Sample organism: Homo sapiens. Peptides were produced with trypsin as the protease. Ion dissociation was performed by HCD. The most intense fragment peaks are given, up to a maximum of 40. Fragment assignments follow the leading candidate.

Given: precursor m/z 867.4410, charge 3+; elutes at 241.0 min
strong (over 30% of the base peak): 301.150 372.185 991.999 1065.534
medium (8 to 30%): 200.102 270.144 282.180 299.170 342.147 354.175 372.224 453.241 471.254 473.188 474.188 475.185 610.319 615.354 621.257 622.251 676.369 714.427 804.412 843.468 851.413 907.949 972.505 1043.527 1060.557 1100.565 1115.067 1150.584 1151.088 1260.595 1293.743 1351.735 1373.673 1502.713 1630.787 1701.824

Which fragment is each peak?
* 200.10 = internal-AQ
* 282.18 = internal-PAI
* 299.17 = internal-QAV
* 301.15 = b3
* 354.18 = b4-H2O
* 372.19 = b4
* 372.22 = y4
* 453.24 = b5-H2O
* 471.25 = b5
* 610.32 = internal-PAIAQE
* 615.35 = y6
* 714.43 = y7
* 843.47 = y8
* 851.41 = y15 2+
* 907.95 = y16 2+
* 972.51 = y9
* 992.00 = y18 2+
* 1065.53 = y19 2+
* 1100.57 = y10
* 1115.07 = b20 2+
* 1150.58 = y21 2+
* 1151.09 = y21 2+ isotope
* 1260.60 = y11
* 1373.67 = y12
* 1502.71 = y13
* 1630.79 = y14
* 1701.82 = y15

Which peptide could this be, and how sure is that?
TAQAVFPAIAQEIC(cam)QEEVSRPAGK (confidence 0.99)

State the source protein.
Cell division control protein 6 homolog (CDC6, Q99741), residues 238 to 261.

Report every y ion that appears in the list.
y4, y6, y7, y8, y9, y10, y11, y12, y13, y14, y15, y16, y18, y19 and y21.

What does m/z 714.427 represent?
The annotation at m/z 714.427 is y7, which stands for the last 7 residues (VSRPAGK), charge 1+.